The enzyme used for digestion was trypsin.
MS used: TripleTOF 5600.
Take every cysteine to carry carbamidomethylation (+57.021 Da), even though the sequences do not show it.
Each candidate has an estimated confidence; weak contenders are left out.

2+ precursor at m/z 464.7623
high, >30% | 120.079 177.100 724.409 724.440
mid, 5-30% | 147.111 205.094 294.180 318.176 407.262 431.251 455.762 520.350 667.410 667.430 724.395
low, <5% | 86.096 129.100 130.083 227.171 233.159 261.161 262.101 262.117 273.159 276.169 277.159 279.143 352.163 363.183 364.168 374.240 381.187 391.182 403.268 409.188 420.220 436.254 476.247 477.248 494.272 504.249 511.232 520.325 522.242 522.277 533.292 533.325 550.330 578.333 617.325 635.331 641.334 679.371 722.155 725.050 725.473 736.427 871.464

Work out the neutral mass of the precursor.
927.510 Da. Working: subtract the proton mass 1.00728 from the m/z, then multiply by 2.

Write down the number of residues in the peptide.
Its length is 8 residues.

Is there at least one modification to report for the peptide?
None.

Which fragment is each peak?
immonium L/I 86.096, immonium F 120.079, y1-H2O+ 129.100, y1-NH3+ 130.083, y1+ 147.111, a2+ 177.100, b2+ 205.094, b3+ 262.117, y2-H2O+ 276.169, y2-NH3+ 277.159, y2+ 294.180, int FGF 352.163, int FIL 374.240, a4+ 381.187, b4-H2O+ 391.182, y3+ 407.262, b4+ 409.188, y7++ 436.254, parent-H2O++ 455.762, a5+ 494.272, b5-H2O+ 504.249, y4+ 520.350, b5+ 522.277, y5+ 667.410, y6+ 724.440

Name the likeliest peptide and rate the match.
GFGFILFK
Certainty: 99%